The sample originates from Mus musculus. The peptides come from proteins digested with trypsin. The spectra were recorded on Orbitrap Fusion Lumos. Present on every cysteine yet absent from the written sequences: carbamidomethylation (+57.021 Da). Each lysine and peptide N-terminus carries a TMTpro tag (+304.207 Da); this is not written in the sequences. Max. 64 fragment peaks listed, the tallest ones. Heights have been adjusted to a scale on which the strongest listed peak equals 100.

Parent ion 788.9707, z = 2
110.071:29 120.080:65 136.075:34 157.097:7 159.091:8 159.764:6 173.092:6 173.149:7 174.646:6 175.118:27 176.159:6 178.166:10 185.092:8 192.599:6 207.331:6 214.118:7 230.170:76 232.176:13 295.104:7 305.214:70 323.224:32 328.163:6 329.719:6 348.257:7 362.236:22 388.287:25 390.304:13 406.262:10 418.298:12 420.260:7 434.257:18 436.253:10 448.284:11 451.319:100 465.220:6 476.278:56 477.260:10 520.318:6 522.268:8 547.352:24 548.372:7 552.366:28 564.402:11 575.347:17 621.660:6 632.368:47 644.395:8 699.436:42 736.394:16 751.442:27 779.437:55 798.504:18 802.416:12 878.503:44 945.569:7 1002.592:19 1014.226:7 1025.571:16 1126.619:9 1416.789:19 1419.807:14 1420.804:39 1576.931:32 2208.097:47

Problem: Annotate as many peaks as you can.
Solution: {"451.319": "y1", "552.366": "y2", "699.436": "y3", "798.504": "y4", "945.569": "y5", "1002.592": "y6", "362.236": "b1", "476.278": "b2", "575.347": "b3", "632.368": "b4", "779.437": "b5", "878.503": "b6", "1025.571": "b7", "1126.619": "b8", "448.284": "a2", "547.352": "a3", "751.442": "a5", "1576.931": "precursor", "157.097": "int(VG)", "214.118": "int(NV)", "120.080": "F immonium", "305.214": "intact tag"}

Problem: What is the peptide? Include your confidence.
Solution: GNVGFVFTK 99%

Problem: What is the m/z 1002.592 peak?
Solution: m/z 1002.592 represents y6, namely the last 6 residues (GFVFTK), charge 1+.

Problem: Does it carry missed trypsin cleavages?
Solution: None.